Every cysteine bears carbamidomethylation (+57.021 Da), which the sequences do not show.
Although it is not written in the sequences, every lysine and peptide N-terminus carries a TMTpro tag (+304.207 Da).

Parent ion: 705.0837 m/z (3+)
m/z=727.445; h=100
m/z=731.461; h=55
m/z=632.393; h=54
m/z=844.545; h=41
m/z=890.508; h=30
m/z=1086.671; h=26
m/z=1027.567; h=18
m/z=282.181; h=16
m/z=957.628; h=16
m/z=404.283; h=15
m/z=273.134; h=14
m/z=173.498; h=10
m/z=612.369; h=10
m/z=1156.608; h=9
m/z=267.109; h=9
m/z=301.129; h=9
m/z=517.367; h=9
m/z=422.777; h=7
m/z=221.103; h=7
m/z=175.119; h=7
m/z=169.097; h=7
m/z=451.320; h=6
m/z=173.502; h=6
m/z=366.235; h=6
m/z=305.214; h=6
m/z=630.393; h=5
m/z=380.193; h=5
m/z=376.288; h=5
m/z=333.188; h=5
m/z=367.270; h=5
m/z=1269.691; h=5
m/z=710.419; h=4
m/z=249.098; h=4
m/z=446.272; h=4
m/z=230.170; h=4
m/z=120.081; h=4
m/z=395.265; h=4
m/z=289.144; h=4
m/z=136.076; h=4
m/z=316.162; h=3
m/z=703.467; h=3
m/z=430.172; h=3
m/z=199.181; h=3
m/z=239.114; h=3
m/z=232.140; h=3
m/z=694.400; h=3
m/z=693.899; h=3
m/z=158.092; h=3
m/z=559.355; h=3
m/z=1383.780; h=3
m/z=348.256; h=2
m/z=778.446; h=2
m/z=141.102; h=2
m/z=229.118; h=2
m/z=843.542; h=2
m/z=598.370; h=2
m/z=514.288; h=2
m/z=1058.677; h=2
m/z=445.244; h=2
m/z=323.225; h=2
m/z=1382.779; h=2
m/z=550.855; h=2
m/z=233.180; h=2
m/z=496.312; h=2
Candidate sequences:
1) VLDVLLEHYPALITGR | 99%
Precursor mass error: +1.2 ppm; Bond coverage: 15 of 15; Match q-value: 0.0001; From protein: Testis expressed gene 10 (Predicted) (Tex10, A6KJF4); Residues: 163-178; Taxon: Rattus norvegicus; Observed mass: 2112.229 Da; Residues whose order the peaks leave open: none
Assigned peaks:
m/z=727.445; h=100; ion=y7
m/z=731.461; h=55; ion=b4
m/z=632.393; h=54; ion=b3
m/z=844.545; h=41; ion=b5
m/z=890.508; h=30; ion=y8
m/z=1086.671; h=26; ion=b7
m/z=1027.567; h=18; ion=y9
m/z=282.181; h=16; ion=internal PAL
m/z=957.628; h=16; ion=b6
m/z=404.283; h=15; ion=b1
m/z=273.134; h=14; ion=internal HY-CO
m/z=173.498; h=10; ion=none
m/z=612.369; h=10; ion=b8^2+
m/z=1156.608; h=9; ion=y10
m/z=267.109; h=9; ion=internal EH
m/z=301.129; h=9; ion=internal HY
m/z=517.367; h=9; ion=b2
m/z=422.777; h=7; ion=none
m/z=221.103; h=7; ion=none
m/z=175.119; h=7; ion=y1
m/z=169.097; h=7; ion=internal PA
m/z=451.320; h=6; ion=none
m/z=173.502; h=6; ion=none
m/z=366.235; h=6; ion=none
m/z=305.214; h=6; ion=tag ion
m/z=630.393; h=5; ion=y6
m/z=380.193; h=5; ion=internal LEH
m/z=376.288; h=5; ion=a1
m/z=333.188; h=5; ion=y3
m/z=367.270; h=5; ion=none
m/z=1269.691; h=5; ion=y11
m/z=710.419; h=4; ion=y7-NH3
m/z=249.098; h=4; ion=internal EH-H2O
m/z=446.272; h=4; ion=y4
m/z=230.170; h=4; ion=none
m/z=120.081; h=4; ion=none
m/z=395.265; h=4; ion=internal PALI
m/z=289.144; h=4; ion=none
m/z=136.076; h=4; ion=Imm-Y
m/z=316.162; h=3; ion=y3-NH3
m/z=703.467; h=3; ion=a4
m/z=430.172; h=3; ion=internal EHY
m/z=199.181; h=3; ion=none
m/z=239.114; h=3; ion=internal EH-CO
m/z=232.140; h=3; ion=y2
m/z=694.400; h=3; ion=b9^2+ isotope
m/z=693.899; h=3; ion=b9^2+
m/z=158.092; h=3; ion=y1-NH3
m/z=559.355; h=3; ion=y5
m/z=1383.780; h=3; ion=y12 isotope
m/z=348.256; h=2; ion=none
m/z=778.446; h=2; ion=none
m/z=141.102; h=2; ion=internal PA-CO
m/z=229.118; h=2; ion=internal LD
m/z=843.542; h=2; ion=none
m/z=598.370; h=2; ion=none
m/z=514.288; h=2; ion=y9^2+
m/z=1058.677; h=2; ion=a7
m/z=445.244; h=2; ion=internal YPAL
m/z=323.225; h=2; ion=none
m/z=1382.779; h=2; ion=y12
m/z=550.855; h=2; ion=none
m/z=233.180; h=2; ion=none
m/z=496.312; h=2; ion=internal PALIT

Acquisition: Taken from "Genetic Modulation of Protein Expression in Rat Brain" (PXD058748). The specimen is from Rattus norvegicus. Conditions of this sample: material: whole brain. Proteins were proteolysed with trypsin. Peptides were fragmented with HCD and the spectra were recorded on Orbitrap Fusion.